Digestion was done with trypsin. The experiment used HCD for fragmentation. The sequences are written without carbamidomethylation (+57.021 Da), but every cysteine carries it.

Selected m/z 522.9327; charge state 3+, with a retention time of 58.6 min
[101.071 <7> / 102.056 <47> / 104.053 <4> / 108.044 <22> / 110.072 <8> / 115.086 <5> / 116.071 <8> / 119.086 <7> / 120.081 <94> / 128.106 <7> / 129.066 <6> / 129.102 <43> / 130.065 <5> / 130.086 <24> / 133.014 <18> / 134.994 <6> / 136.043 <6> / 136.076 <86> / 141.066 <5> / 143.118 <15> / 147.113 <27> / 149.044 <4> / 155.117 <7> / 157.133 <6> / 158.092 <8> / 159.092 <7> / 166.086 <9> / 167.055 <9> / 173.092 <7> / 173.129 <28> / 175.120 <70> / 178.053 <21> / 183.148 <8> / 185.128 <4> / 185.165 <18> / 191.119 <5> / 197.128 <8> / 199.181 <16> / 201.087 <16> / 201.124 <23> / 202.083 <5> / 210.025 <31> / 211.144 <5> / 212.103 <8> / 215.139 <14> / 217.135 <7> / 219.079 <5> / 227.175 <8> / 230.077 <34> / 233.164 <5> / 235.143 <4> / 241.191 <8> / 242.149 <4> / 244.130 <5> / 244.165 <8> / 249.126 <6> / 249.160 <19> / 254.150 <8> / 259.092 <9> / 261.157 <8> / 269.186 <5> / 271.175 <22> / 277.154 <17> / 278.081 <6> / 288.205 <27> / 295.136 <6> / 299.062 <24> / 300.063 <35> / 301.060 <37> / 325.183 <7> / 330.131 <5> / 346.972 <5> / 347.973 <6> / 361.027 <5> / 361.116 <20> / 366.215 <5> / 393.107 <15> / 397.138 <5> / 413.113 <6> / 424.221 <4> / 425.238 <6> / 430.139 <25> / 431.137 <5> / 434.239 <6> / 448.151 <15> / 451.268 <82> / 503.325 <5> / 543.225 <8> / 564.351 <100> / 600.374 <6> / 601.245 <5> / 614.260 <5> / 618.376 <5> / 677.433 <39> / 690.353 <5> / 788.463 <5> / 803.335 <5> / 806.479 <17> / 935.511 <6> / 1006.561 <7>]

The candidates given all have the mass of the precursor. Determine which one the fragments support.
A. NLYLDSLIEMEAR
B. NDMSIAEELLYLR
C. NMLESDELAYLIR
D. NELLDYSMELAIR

Answer: B (NDMSIAEELLYLR).

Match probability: 99%
Peaks accounted for: [(564.351, "y4"), (136.076, "immonium Y"), (451.268, "y3"), (175.120, "y1"), (102.056, "immonium E"), (677.433, "y5"), (230.077, "b2"), (288.205, "y2"), (430.139, "b4-H2O"), (271.175, "y2-NH3"), (361.116, "b3"), (806.479, "y6"), (448.151, "b4"), (158.092, "y1-NH3"), (543.225, "b5-H2O"), (1006.561, "y8"), (434.239, "y3-NH3"), (935.511, "y7"), (614.260, "b6-H2O"), (503.325, "internal-LLYL"), (788.463, "y6-H2O"), (330.131, "internal-AEE"), (202.083, "a2"), (104.053, "immonium M")]